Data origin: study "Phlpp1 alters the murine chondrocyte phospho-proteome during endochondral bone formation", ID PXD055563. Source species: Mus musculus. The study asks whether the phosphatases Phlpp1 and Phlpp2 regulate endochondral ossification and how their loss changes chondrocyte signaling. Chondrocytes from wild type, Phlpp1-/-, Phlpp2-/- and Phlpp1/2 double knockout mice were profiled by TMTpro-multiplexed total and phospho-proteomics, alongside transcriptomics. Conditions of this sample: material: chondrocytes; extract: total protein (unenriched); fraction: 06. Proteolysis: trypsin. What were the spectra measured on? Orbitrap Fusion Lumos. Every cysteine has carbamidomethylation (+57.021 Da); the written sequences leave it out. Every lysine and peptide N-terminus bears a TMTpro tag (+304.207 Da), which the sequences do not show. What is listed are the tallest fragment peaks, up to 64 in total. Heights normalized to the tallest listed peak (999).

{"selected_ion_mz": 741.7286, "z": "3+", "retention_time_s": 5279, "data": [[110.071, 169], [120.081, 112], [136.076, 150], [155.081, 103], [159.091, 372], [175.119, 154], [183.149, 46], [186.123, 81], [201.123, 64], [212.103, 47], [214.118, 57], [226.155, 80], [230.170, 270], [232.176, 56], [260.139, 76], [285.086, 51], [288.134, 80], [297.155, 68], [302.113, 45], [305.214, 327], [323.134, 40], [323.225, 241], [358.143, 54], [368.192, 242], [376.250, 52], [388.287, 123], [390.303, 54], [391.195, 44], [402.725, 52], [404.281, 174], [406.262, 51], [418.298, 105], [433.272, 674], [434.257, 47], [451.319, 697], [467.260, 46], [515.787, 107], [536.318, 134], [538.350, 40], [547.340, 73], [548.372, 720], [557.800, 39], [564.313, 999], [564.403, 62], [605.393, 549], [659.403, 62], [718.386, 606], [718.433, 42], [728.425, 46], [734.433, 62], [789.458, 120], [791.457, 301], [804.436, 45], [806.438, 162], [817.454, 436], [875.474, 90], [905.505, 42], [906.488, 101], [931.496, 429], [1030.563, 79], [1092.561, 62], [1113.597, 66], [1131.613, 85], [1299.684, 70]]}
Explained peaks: y1 (451.32), y2 (548.37), y3 (605.39), y4 (734.43), y5 (791.46), y6 (906.49), y7 (1092.56), b1 (433.27), b2 (564.31), b4 (718.39), b5 (817.45), b6 (931.50), b7 (1030.56), b8 (1131.61), b8-18 (1113.60), b9-18 (1299.68), a2 (536.32), a5 (789.46), int PG (155.08), int VN-28 (186.12), int VT (201.12), int VN (214.12), int TW-28 (260.14), int TW (288.13), int WD (302.11), int PGVN (368.19), int PGVNV (467.26), Imm-W (159.09), cleaved tag (305.21)
Match: QMPGVNVTWDGEGPK [secure, 99%]
Elemental formula: C86[13C]14H157N21[15N]4O29S
Calculated mass: 2222.1651 Da
Precursor error: -0.5 ppm
Bond coverage: 13 of 14
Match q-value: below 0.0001
Source protein: Pyruvate dehydrogenase protein X component, mitochondrial (Pdhx, Q8BKZ9)
Taxon: Mus musculus
Precursor neutral mass: 2222.164 Da